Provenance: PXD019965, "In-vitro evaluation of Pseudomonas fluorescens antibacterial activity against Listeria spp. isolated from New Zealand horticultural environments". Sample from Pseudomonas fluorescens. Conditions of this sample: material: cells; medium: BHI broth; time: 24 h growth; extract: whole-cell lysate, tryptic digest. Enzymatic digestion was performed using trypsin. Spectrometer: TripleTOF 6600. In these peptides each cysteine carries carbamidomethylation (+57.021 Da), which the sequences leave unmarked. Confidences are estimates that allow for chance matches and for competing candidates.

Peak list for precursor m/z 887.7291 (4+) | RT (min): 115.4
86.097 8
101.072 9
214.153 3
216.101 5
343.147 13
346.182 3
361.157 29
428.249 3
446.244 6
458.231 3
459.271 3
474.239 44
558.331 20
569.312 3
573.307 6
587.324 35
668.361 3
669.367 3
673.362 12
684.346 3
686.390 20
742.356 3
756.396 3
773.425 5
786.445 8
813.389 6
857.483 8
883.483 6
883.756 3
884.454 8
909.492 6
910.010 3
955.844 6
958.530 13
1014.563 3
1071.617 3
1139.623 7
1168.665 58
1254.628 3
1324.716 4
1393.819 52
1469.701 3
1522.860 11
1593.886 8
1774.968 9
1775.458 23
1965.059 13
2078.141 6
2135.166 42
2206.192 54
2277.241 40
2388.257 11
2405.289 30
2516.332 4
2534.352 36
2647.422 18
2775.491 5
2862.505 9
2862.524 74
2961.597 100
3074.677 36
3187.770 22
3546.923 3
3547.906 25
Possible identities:
* MTQIIVSQLEQAAGLFSHAEPKPLTAIDVLGGGR, almost certain
Precursor error: +0.1 ppm
Source protein: Phosphoribosylformylglycinamidine synthase (purL, C3K1J2)
Taxon: Pseudomonas fluorescens
Observed mass: 3546.887 Da
Interpreted peaks:
86.097,Imm-L/I
101.072,Imm-Q
343.147,b3-H2O
346.182,y4
361.157,b3
428.249,IVSQ internal
446.244,a4
459.271,y5
474.239,b4
558.331,y6
569.312,b5-H2O
587.324,b5
669.367,b6-NH3
673.362,y7
686.390,b6
756.396,b7-NH3
773.425,b7
786.445,y8
857.483,y9
883.483,precursor-NH3++++
884.454,b8-NH3
909.492,y18++
958.530,y10
1014.563,b9
1071.617,y11
1139.623,y33+++
1168.665,y12
1254.628,b11-NH3
1393.819,y14
1522.860,y15
1593.886,y16
1965.059,y19
2078.141,y20
2135.166,y21
2206.192,y22
2277.241,y23
2388.257,y24-NH3
2405.289,y24
2516.332,y25-H2O
2534.352,y25
2647.422,y26
2775.491,y27
2862.505,y28
2961.597,y29
3074.677,y30
3187.770,y31
3547.906,precursor